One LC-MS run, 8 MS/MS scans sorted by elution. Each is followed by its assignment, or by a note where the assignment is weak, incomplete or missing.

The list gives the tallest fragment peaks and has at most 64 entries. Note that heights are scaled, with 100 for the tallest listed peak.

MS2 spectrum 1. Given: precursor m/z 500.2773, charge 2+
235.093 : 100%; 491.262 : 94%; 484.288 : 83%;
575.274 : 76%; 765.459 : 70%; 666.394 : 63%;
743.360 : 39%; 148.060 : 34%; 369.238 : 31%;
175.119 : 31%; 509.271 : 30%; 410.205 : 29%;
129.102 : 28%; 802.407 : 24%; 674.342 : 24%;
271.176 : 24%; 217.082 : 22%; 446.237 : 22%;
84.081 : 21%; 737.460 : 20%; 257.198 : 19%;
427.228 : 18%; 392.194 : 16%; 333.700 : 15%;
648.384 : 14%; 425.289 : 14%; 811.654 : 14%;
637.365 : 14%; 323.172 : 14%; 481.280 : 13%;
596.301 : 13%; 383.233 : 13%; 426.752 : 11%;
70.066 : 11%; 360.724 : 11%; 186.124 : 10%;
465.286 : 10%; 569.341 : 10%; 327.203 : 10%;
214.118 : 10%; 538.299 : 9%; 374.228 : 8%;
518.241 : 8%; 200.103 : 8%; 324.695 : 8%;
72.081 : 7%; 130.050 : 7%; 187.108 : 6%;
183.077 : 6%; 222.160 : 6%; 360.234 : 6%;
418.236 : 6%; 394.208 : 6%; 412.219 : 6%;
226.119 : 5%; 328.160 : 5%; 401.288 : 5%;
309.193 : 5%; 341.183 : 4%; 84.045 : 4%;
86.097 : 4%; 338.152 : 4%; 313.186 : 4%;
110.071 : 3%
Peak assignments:
- imm. P, 70.066
- imm. V, 72.081
- imm. E-H2O, 84.045
- imm. K-NH3, 84.081
- y1-H2O, 130.050
- y1, 148.060
- int. SV, 187.108
- y2-H2O, 217.082
- int. PAG, 226.119
- y2, 235.093
- b2, 257.198
- int. PAGP, 323.172
- b7-H2O 2+, 324.695
- b7 2+, 333.700
- int. GPSV, 341.183
- b8-H2O 2+, 374.228
- b8 2+, 383.233
- int. PAGPS, 410.205
- b9-NH3 2+, 418.236
- b4, 425.289
- b9 2+, 426.752
- y9-H2O 2+, 427.228
- b5-NH3, 465.286
- int. PAGPSV, 509.271
- y5, 518.241
- y6, 575.274
- b7-H2O, 648.384
- b7, 666.394
- y8, 743.360
- b8, 765.459
Interpretation: KKPAGPSVSE [99%]
Chemical formula: C43H74N12O15 | Calculated monoisotopic mass: 998.5397 Da | Precursor mass error: +0.4 ppm | Residues whose order the peaks leave open: P3-A4, P6-S7

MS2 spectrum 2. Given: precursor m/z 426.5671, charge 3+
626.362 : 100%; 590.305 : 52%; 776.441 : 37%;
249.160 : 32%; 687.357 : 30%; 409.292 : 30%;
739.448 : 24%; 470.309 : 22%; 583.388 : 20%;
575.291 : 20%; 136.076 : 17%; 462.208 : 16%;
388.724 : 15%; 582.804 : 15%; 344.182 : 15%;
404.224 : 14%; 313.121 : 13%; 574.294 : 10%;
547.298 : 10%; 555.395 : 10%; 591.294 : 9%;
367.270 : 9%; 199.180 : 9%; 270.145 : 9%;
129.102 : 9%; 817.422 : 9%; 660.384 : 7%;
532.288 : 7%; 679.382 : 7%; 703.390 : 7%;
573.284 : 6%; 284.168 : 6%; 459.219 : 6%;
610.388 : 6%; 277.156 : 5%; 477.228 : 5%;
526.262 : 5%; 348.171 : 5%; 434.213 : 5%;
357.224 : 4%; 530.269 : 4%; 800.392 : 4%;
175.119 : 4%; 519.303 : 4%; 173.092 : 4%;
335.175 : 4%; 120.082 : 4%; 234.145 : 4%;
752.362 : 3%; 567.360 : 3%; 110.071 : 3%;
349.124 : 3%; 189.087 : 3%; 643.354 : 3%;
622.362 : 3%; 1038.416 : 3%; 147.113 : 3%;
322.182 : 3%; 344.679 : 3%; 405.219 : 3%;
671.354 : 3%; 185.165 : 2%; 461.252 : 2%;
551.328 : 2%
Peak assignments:
- imm. F, 120.082
- y1, 175.119
- a2, 189.087
- y7 2+, 388.724
- y4, 551.328
- y5, 622.362
- y6, 679.382
- y7, 776.441
Interpretation: SETALPGAFKTR [60%]

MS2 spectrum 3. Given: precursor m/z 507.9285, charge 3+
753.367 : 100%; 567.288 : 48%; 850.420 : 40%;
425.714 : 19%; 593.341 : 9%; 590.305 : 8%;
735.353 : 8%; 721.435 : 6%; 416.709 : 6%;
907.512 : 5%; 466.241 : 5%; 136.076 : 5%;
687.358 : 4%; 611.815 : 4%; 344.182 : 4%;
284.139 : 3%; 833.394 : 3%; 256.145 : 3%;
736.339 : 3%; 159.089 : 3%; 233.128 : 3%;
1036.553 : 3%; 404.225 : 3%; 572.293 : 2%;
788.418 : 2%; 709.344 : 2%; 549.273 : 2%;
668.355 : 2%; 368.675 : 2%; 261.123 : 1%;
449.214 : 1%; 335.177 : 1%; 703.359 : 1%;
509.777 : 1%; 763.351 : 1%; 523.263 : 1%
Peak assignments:
- imm. Y, 136.076
- imm. W, 159.089
- y8-H2O 2+, 509.777
- y5, 593.341
- y10 2+, 611.815
- y11 2+, 668.355
- y6, 721.435
- y7, 907.512
- y8, 1036.553
Interpretation: DALGEEWKGYVVR [90%]
Chemical formula: C69H104N18O21 | Calculated monoisotopic mass: 1520.7623 Da | Precursor mass error: +0.9 ppm | Residues whose order the peaks leave open: D1-A2, G4-E5, G9-R13

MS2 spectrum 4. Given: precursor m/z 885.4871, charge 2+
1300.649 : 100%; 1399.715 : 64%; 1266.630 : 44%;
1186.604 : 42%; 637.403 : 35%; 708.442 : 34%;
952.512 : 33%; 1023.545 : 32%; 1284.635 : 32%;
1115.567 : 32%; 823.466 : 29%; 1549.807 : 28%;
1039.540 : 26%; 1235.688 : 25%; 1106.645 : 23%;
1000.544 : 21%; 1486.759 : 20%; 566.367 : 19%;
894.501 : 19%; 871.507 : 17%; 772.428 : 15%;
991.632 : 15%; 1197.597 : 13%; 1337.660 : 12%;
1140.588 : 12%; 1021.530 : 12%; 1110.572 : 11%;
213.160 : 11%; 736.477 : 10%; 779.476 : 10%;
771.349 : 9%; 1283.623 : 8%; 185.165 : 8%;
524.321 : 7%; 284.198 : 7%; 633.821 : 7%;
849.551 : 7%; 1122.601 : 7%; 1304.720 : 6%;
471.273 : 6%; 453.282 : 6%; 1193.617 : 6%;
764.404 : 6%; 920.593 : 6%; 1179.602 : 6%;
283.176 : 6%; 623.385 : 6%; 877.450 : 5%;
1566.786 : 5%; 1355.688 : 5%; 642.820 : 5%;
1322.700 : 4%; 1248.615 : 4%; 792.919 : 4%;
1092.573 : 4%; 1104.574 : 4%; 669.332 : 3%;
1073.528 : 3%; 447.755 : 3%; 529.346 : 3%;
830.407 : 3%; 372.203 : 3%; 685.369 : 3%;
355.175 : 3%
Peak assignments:
- a2, 185.165
- b2, 213.160
- int. PGK, 283.176
- b3, 284.198
- int. PGKGI, 453.282
- b6, 566.367
- b7, 623.385
- b8, 736.477
- b9, 849.551
- b10, 920.593
- b11, 991.632
- b12, 1106.645
- y13-H2O, 1186.604
- b13, 1235.688
- b14-H2O, 1304.720
- y16, 1486.759
- b17-H2O, 1549.807
Interpretation: IVAPGKGILAADESTGSIA [99%]
Chemical formula: C77H132N20O27 | Calculated monoisotopic mass: 1768.9571 Da | Precursor mass error: +1.5 ppm | Residues whose order the peaks leave open: I1-V2, P4-K6, S14-A19

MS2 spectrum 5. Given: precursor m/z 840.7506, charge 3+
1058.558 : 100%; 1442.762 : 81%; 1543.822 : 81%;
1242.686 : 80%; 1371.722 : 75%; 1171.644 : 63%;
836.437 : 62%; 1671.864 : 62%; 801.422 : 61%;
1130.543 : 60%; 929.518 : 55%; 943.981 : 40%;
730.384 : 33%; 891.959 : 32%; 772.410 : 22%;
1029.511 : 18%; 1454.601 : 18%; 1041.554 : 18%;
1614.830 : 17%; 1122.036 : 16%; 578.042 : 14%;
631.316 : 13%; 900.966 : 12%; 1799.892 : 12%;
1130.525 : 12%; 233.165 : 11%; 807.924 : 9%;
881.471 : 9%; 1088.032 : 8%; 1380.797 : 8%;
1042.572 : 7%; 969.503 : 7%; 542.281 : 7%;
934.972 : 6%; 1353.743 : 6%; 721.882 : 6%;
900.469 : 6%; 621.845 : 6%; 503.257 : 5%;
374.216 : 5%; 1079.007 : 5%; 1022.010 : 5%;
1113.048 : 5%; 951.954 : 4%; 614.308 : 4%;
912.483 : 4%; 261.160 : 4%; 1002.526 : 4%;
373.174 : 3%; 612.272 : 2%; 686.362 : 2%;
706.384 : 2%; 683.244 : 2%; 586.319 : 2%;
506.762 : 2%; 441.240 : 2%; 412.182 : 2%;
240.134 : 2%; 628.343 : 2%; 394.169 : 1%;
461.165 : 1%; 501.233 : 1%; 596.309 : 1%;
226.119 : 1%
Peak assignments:
- a2, 233.165
- b2, 261.160
- int. ATAE, 373.174
- y3, 374.216
- y4, 503.257
- y10 2+, 586.319
- y11 2+, 621.845
- y5, 631.316
- y12 2+, 686.362
- y13 2+, 721.882
- y6, 730.384
- y14 2+, 772.410
- y7, 801.422
- y15 2+, 807.924
- y16 2+, 836.437
- y17-NH3 2+, 891.959
- y17 2+, 900.469
- y8-NH3, 912.483
- y8, 929.518
- y18-H2O 2+, 934.972
- y18 2+, 943.981
- y20 2+, 1029.511
- y9, 1058.558
- y22-NH3 2+, 1122.036
- y22 2+, 1130.543
- y10, 1171.644
- y11, 1242.686
- y12, 1371.722
- y13, 1442.762
- y14, 1543.822
- y15, 1614.830
- y16, 1671.864
Interpretation: LFSDGNSQGATAEAIEKAVQEAQR [99%]
Chemical formula: C105H170N32O40 | Calculated monoisotopic mass: 2519.2252 Da | Precursor mass error: +1.9 ppm | Residues whose order the peaks leave open: L1-F2, S3-D4, G5-N6, A22-R24

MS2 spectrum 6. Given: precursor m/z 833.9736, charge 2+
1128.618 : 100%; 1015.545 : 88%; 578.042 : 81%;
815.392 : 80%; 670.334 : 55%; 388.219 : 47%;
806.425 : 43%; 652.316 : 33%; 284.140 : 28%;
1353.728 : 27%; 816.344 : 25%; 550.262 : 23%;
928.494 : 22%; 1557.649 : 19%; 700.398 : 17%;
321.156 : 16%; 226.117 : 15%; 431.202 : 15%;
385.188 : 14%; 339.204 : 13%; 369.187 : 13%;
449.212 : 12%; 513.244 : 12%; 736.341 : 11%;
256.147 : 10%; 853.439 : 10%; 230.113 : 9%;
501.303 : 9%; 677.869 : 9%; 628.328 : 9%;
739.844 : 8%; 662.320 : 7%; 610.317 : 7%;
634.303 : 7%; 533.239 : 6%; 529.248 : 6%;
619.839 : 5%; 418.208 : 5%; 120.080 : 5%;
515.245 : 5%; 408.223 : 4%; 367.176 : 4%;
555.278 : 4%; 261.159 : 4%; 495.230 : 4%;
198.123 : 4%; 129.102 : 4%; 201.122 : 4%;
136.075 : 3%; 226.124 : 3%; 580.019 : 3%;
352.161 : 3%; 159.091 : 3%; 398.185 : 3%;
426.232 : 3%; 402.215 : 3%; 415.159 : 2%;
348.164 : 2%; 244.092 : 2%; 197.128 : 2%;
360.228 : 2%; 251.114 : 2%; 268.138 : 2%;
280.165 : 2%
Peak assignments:
- y1-H2O, 129.102
- b2, 201.122
- int. IPQ, 339.204
- y4, 388.219
- y8 2+, 408.223
- int. SIPQ, 426.232
- y5, 501.303
- y12-H2O 2+, 619.839
- y7, 700.398
- y9, 928.494
- y10, 1015.545
- y11, 1128.618
- y13, 1353.728
Interpretation: LSIPQLSLDAQLPSGK [99%]
Chemical formula: C74H127N19O24 | Calculated monoisotopic mass: 1665.9301 Da | Precursor mass error: +1.5 ppm | Residues whose order the peaks leave open: L1-S2, P4-Q5, A10-Q11, P13-K16

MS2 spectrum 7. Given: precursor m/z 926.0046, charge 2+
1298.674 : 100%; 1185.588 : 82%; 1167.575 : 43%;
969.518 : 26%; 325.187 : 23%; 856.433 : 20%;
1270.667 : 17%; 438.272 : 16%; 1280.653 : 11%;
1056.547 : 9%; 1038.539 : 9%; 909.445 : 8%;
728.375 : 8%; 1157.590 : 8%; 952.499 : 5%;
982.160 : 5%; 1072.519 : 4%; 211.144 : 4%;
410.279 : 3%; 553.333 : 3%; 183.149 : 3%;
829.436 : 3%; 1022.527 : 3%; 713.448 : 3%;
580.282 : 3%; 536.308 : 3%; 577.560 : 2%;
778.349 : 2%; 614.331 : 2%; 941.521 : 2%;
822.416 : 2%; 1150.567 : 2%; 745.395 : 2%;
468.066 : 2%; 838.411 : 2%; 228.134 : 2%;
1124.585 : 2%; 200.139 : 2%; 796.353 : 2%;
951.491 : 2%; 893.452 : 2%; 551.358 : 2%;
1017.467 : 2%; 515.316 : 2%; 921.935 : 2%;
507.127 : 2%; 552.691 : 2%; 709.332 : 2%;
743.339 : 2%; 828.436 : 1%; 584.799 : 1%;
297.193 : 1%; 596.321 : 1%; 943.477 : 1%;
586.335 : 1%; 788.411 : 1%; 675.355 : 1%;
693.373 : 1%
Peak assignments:
- int. LN-CO, 200.139
- y2-H2O, 211.144
- int. LN, 228.134
- y3-H2O, 325.187
- y4-H2O, 438.272
- y5-NH3, 536.308
- y5, 553.333
- a5, 586.335
- b5-H2O, 596.321
- b5, 614.331
- b6, 728.375
- a7, 828.436
- b7, 856.433
- a8, 941.521
- b8-NH3, 952.499
- b8, 969.518
- b9-H2O, 1038.539
- b9, 1056.547
- a10, 1157.590
- b10-H2O, 1167.575
- b10, 1185.588
- b11-H2O, 1280.653
- b11, 1298.674
Interpretation: LYLSHNQLSEIPLNLP [90%]
Chemical formula: C85H135N21O25 | Calculated monoisotopic mass: 1849.9938 Da | Precursor mass error: +0.5 ppm | Residues whose order the peaks leave open: L1-H5, P12-P16

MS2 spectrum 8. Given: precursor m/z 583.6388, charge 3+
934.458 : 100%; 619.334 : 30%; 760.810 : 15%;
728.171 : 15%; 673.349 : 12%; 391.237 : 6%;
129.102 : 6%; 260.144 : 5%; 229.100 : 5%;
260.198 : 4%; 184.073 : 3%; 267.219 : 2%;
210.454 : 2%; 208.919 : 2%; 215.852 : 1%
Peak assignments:
- int. PM, 229.100
- int. MK, 260.144
- y2, 260.198
- y3, 391.237
- y5, 619.334
- b6, 673.349
- b8, 934.458
Interpretation: FAGLHFFNPVPMMKL [90%]
Chemical formula: C85H125N19O17S2 | Calculated monoisotopic mass: 1747.8942 Da | Precursor mass error: +0.2 ppm | Residues whose order the peaks leave open: F1-F6, F7-N8, P9-V10, P11-M12, K14-L15

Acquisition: Species of origin: Mus musculus. Dentaries cleaned, crushed, HCl-demineralised; pellet resuspended in ammonium bicarbonate/DTT/urea, trypsin digested; nano-LC C18 120 min gradient on Q Exactive, DDA top-10, label-free spectral counting. The sample: strain: CBB6F1; material: mandible (dentary); genotype: wild type; treatment: post-mortem at 21 °C; time: 24 h post-mortem. Digestion protease: trypsin. Spectrometer: Q Exactive.